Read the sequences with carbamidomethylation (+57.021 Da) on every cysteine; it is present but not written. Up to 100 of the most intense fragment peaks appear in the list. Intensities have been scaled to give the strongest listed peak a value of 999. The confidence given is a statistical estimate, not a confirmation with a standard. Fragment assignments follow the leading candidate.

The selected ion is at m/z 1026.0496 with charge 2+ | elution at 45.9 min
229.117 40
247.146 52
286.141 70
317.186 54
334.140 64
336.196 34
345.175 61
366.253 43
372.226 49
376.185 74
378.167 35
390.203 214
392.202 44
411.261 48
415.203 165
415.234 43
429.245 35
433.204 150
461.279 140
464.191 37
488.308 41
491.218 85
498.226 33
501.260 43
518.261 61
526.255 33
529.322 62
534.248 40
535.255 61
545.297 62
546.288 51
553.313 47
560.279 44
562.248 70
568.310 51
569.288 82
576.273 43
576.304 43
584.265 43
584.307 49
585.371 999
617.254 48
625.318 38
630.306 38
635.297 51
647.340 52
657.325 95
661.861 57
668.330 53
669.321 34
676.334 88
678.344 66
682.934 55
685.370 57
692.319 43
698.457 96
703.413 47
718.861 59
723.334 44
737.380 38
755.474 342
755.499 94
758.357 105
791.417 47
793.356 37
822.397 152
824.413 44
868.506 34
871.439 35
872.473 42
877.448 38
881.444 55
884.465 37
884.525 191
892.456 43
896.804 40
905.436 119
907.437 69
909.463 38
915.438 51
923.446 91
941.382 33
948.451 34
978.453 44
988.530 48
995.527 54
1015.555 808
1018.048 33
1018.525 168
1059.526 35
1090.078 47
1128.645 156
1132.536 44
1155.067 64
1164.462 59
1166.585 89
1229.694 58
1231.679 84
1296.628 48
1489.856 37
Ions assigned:
mz,ion
229.117,int. VE
247.146,int. FV
334.140,b3
372.226,y3-NH3
376.185,int. FVE
390.203,int. ELF
411.261,int. LPVT
415.203,b4-H2O
433.204,b4
562.248,b5
585.371,y5
657.325,b6-H2O
698.457,y6
755.474,y7
822.397,b7
884.525,y8
905.436,b8-H2O
923.446,b8
1015.555,y9
1018.525,b9-H2O
1128.645,y10
1229.694,y11
1296.628,b11
1489.856,y13
Matches:
1. ADFVELFTIMEGLPVTIR, probability 99%
Mods: none
Error: +1.8 ppm
Bonds covered: 10 of 17
Protein: Pyruvate, phosphate dikinase (CCNA_01538, A0A0H3C7L8)
Protein positions: 620-637
Organism: Caulobacter vibrioides
Observed mass: 2050.085 Da
Order not fixed by the main ion series: A1-F3, L6-F7, P14-R18

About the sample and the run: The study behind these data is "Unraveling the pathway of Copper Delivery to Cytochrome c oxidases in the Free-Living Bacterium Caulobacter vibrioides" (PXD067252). The sample comes from Caulobacter vibrioides NA1000. The sample: strain: NA1000; material: whole cells. Cleaved with trypsin. The instrument in this experiment was timsTOF Pro.